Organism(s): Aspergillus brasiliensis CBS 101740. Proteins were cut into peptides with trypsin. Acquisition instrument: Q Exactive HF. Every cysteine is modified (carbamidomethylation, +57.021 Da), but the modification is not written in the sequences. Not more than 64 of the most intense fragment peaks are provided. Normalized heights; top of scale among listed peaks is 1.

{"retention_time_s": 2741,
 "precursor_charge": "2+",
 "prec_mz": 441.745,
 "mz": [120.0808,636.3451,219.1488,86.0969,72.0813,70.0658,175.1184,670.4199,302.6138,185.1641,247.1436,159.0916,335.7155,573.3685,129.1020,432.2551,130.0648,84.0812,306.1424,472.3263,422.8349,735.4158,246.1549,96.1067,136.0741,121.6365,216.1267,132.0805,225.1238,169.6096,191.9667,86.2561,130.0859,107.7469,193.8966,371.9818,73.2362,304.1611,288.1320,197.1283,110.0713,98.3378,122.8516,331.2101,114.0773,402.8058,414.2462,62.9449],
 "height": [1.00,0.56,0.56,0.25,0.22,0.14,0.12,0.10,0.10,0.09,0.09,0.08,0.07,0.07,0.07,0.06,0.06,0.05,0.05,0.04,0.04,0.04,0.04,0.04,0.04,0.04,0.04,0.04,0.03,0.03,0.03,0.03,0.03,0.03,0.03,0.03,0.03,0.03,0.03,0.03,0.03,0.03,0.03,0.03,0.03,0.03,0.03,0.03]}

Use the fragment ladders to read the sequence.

The 2+ precursor ion, m/z 441.745, has neutral mass 881.475 Da.

y fragments, read from the C-terminus, starting with one water and one proton (19.018):
y1 175.1184: +156.1006 = R
y? 331.2101: +156.0917 = a gap, perhaps R, or G + V
y? 432.2551: +101.0450 = T
y? 636.3451: +204.0900 = a gap, perhaps F + G
y? 735.4158: +99.0707 = V
Subtracting the last y ion from MH+: 147.07 = F

b ions: N-terminus first, starting mass one proton (1.007):
b2 247.1436: +246.1363 = a gap, perhaps F + V
b3 304.1611: +57.0175 = G

b 304.1611 plus y 432.2551 differs from the neutral mass plus two protons by 147.07 = F

Sequence with mass gaps: FVGFT<156.0917>R.

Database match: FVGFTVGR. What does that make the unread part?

156.0917 Da is VG, whose residues add up to 156.090.
The peptide's calculated mass is 881.476 Da.

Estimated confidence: 0.99
Assigned peaks: 175.12 [y1] | 331.21 [y3] | 432.26 [y4] | 636.35 [y6] | 735.42 [y7] | 247.14 [b2] | 304.16 [b3] | 414.25 [y4-H2O] | 219.15 [a2] | 288.13 [GFT-H2O internal] | 306.14 [GFT internal] | 72.08 [imm V] | 120.08 [imm F]